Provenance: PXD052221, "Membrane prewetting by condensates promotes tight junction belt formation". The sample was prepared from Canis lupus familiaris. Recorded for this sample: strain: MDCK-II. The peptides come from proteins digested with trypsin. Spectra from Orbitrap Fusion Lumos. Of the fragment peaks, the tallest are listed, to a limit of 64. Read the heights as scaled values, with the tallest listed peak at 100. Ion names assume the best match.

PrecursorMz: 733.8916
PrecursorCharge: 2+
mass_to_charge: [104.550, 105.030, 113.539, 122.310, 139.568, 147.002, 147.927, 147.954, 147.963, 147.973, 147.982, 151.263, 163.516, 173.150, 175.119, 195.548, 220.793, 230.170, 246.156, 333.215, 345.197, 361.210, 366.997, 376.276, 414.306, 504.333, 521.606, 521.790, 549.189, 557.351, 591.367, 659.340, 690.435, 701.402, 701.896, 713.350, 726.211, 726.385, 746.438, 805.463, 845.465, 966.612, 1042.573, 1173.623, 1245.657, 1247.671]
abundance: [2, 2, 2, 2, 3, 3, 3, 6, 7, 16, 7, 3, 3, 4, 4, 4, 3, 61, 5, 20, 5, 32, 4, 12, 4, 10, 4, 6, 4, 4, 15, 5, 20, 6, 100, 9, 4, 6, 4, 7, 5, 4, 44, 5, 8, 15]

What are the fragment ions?
376.28 y1 +K(+229.16), 504.33 y3 +GA, 591.37 y4 +S, 690.44 y5 +V, 805.46 y6 +D, 361.21 b1 +(+229.16)-M, 1042.57 y9-CH4SO, 713.35 b5-CH4SO, 333.22 a1, 701.90 precursor-CH4SO²⁺, 230.17 intact tag

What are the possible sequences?
(+229.16)-MPGM(+15.99)DVSGAK(+229.16), probability 0.98

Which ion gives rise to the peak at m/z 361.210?
m/z: 361.210 | Ion: b1 | Description: the first residue (M), charge 1+

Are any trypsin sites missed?
The peptide contains none.

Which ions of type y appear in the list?
y1, y3, y4, y5 and y6.